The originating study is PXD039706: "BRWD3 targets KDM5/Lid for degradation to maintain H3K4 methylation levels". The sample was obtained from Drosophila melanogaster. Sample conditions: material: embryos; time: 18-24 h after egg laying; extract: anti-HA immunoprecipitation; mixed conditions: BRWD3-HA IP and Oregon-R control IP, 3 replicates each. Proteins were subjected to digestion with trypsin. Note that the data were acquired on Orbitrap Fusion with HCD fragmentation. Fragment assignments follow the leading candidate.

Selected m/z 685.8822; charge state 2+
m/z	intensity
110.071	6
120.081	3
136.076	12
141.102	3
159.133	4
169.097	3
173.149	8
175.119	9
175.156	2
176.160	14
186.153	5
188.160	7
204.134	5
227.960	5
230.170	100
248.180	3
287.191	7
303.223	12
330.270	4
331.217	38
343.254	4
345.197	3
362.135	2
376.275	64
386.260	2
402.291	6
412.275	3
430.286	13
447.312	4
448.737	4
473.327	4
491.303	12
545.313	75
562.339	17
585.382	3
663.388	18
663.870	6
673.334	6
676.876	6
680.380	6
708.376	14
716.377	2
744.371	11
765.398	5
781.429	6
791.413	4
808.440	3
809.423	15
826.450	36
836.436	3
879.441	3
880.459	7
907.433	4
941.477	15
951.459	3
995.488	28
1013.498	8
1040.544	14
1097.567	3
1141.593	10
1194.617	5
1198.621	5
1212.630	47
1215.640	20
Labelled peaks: {"y1": 376.28, "y2": 491.30, "y3": 562.34, "y4": 663.39, "y5": 826.45, "y6": 941.48, "y7": 1040.54, "b1": 331.22, "b2": 430.29, "b3": 545.31, "b4": 708.38, "b5": 809.42, "b6": 880.46, "b7": 995.49, "y5-H2O": 808.44, "b2-H2O": 412.28, "b5-H2O": 791.41, "a1": 303.22, "a2": 402.29, "a4": 680.38, "a5": 781.43, "precursor-H2O++": 676.88, "Imm-Y": 136.08, "intact tag": 230.17}
Putative IDs:
1. [+229.1629]-TVDYTADK[+229.1629]: very strong
Calculated mass: 1369.7495 Da; Matched intensity: 67%; Cleavages seen: 7 of 7; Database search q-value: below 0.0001; From protein: Cuticular protein 66Cb (Cpr66Cb, Q9VSH7); Location: 130-137; Precursor neutral mass: 1369.750 Da